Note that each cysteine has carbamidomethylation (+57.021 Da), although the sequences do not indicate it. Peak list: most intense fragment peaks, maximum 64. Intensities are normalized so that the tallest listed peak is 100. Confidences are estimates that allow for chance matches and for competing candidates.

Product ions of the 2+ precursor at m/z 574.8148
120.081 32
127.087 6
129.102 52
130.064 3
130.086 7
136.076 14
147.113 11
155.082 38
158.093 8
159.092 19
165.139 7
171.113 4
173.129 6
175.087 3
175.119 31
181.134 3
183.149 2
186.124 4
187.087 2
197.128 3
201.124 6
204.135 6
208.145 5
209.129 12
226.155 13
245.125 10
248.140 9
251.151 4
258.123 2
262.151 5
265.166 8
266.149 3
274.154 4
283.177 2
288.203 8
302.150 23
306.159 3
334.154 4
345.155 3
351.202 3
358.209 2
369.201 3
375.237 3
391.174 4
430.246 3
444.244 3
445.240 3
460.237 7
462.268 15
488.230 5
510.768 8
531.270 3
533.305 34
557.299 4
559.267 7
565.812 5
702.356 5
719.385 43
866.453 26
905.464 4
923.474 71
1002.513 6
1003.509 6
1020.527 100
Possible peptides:
- KPGFWASLSR (prob. 0.99)
PTMs: none
Elemental formula: C54H81N15O13
Calculated mass: 1147.6138 Da
Precursor error: +1.1 ppm
Bonds covered: 9 of 9
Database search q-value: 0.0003
Taxon: Treponema denticola
Residues the ladder does not order: none
Peak identities: [(120.08, "Imm-F"), (127.09, "internal PG-CO"), (155.08, "internal PG"), (158.09, "y1-NH3"), (159.09, "Imm-W"), (173.13, "internal SL-CO"), (175.12, "y1"), (201.12, "internal SL"), (208.15, "b2-H2O"), (209.13, "b2-NH3"), (226.16, "b2"), (245.13, "y2-NH3"), (258.12, "internal WA"), (262.15, "y2"), (265.17, "b3-H2O"), (266.15, "b3-NH3"), (283.18, "b3"), (302.15, "internal PGF"), (306.16, "internal FW-CO"), (334.15, "internal FW"), (345.16, "internal WAS"), (358.21, "y3-NH3"), (375.24, "y3"), (430.25, "b4"), (444.24, "b8++"), (445.24, "y4-NH3"), (462.27, "y4"), (488.23, "internal PGFW"), (510.77, "y9++"), (533.31, "y5"), (559.27, "internal PGFWA"), (565.81, "precursor-H2O++"), (702.36, "y6-NH3"), (719.39, "y6"), (866.45, "y7"), (905.46, "y8-H2O"), (923.47, "y8"), (1002.51, "y9-H2O"), (1003.51, "y9-NH3"), (1020.53, "y9")]

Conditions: The analysed material came from Treponema denticola ATCC 35405. Sample details: strain: ATCC 35405. Protease for the digest: trypsin. Spectra were acquired by HCD fragmentation; the instrument was Q Exactive.